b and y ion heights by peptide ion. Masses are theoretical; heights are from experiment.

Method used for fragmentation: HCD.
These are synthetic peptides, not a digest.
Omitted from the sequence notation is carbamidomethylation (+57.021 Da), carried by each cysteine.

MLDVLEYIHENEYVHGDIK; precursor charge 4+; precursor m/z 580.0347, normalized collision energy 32
147.11 45 y1
245.13 49 b2
260.20 100 y2
285.16 7 y5(2+)
360.16 39 b3
375.22 4 y3
432.25 34 y4
447.55 3 y11(3+)
459.23 4 b4
485.24 3 y12(3+)
539.59 3 y13(3+)
569.30 52 y5
602.29 4 y10(2+)
620.30 21 y15(3+)
653.33 6 y16(3+)
668.37 19 y6
670.82 79 y11(2+)
727.36 34 y12(2+)
729.36 6 y18(3+)
808.89 45 y13(2+)
831.44 13 y7
864.42 28 b7
873.41 76 y14(2+)
874.91 10 b14(2+)
929.95 84 y15(2+)
960.48 7 y8
979.49 13 y16(2+)
1029.47 4 b17(2+)
1037.00 12 y17(2+)
1074.52 16 y9
1203.56 24 y10
1340.62 19 y11

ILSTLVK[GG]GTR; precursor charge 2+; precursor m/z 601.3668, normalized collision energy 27
175.12 4 y1
227.18 32 b2
276.17 3 y2
314.21 5 b3
333.19 17 y3
394.24 3 y6(2+)
415.26 4 b4
444.77 4 y7(2+)
488.28 21 y8(2+)
528.34 5 b5
544.82 13 y9(2+)
575.33 21 y4
627.41 2 b6
674.39 36 y5
787.48 17 y6
869.55 4 b7
888.53 20 y7
926.57 1 b8
975.56 100 y8
1088.64 8 y9

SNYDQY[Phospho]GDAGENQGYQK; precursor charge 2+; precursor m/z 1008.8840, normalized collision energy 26
147.11 10 y1
202.08 37 b2
275.17 18 y2
365.15 18 b3
438.23 12 y3
480.17 17 b4
495.26 35 y4
608.23 16 b5
623.31 18 y5
737.36 36 y6
769.30 27 y13(2+)
826.81 22 y14(2+)
851.26 31 b6
866.40 14 y7
908.35 53 y15(2+)
923.42 68 y8
994.46 53 y9
1023.31 16 b8
1094.35 15 b9
1109.49 20 y10
1166.51 100 y11
1280.41 9 b11
1409.54 49 y12
1522.51 3 b13
1537.60 6 y13
1652.62 20 y14

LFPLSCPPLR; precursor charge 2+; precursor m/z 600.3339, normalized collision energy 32
175.12 5 y1
261.16 10 b2
321.67 2 y5(2+)
358.21 2 b3
385.26 2 y3
421.73 2 y7(2+)
470.26 92 y8(2+)
482.31 38 y4
543.79 4 y9(2+)
642.34 18 y5
729.37 100 y6
842.46 36 y7
939.51 85 y8
1086.58 1 y9

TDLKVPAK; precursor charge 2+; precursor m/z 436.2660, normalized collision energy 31
147.11 75 y1
217.08 63 b2
218.15 12 y2
315.20 100 y3
328.23 47 y6(2+)
330.17 7 b3
385.74 27 y7(2+)
414.27 43 y4
458.26 12 b4
542.37 30 y5
557.33 23 b5
655.45 43 y6
725.42 11 b7
770.48 12 y7

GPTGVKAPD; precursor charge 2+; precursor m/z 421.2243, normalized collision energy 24
155.08 24 b2
231.10 28 y2
256.13 17 b3
293.66 1 y6(2+)
302.13 5 y3
313.15 2 b4
344.19 6 y7(2+)
354.71 5 b8(2+)
392.71 17 y8(2+)
412.22 100 b5
430.23 13 y4
529.30 13 y5
540.31 2 b6
586.32 37 y6
611.35 16 b7
687.37 35 y7

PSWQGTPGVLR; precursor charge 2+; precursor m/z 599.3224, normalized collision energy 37
175.12 22 y1
185.09 24 b2
271.18 7 y5(2+)
288.20 6 y2
371.17 7 b3
387.27 2 y3
444.29 4 y4
499.23 3 b4
541.35 54 y5
642.39 10 y6
699.41 100 y7
827.47 62 y8
1013.55 32 y9
1100.58 43 y10